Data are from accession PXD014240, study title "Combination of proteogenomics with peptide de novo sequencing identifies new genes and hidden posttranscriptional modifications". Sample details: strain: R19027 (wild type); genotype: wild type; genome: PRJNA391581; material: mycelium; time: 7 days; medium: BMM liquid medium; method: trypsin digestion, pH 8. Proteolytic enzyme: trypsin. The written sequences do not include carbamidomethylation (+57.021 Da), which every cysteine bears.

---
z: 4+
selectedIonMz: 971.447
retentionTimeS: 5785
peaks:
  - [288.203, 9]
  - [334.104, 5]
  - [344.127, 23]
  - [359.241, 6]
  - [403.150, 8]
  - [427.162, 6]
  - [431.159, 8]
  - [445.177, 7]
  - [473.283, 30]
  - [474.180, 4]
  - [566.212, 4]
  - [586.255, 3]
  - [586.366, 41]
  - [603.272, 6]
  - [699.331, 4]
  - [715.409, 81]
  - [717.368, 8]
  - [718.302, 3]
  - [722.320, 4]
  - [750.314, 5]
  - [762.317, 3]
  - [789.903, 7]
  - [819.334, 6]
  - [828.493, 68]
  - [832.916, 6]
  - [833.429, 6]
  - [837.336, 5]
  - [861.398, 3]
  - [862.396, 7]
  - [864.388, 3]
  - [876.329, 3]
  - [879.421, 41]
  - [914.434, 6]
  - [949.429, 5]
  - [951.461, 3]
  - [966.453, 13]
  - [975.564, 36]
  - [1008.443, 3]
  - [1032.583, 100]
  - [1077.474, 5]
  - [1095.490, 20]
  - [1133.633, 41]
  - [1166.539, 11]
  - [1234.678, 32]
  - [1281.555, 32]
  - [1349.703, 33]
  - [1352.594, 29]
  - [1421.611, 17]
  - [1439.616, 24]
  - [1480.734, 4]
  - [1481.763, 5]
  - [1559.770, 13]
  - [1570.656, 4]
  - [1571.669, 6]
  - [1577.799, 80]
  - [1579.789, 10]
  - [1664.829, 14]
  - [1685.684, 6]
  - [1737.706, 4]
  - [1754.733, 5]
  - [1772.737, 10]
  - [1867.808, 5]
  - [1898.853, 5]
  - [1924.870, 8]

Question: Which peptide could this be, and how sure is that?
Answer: {"KSDASNLYSEADASMDSLEGFSPMDTTGFIEINAIR": 0.99}

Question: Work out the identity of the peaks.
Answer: 288.20: y2+, 359.24: y3+, 473.28: y4+, 586.37: y5+, 715.41: y6+, 828.49: y7+, 975.56: y8+, 1032.58: y9+, 1133.63: y10+, 1234.68: y11+, 1349.70: y12+, 1480.73: y13+, 1577.80: y14+, 1664.83: y15+, 832.92: y15++, 603.27: b6+, 879.42: b8+, 966.45: b9+, 1095.49: b10+, 1166.54: b11+, 1281.56: b12+, 1352.59: b13+, 1439.62: b14+, 1570.66: b15+, 1685.68: b16+, 1772.74: b17+, 699.33: b7-NH3+, 862.40: b8-NH3+, 949.43: b9-NH3+, 1077.47: b10-H2O+, 1421.61: b14-H2O+, 1754.73: b17-H2O+, 1867.81: b18-H2O+, 334.10: int. SMD, 344.13: int. PMD, 431.16: int. SPMD, 445.18: int. PMDT, 1571.67: b15+ isotope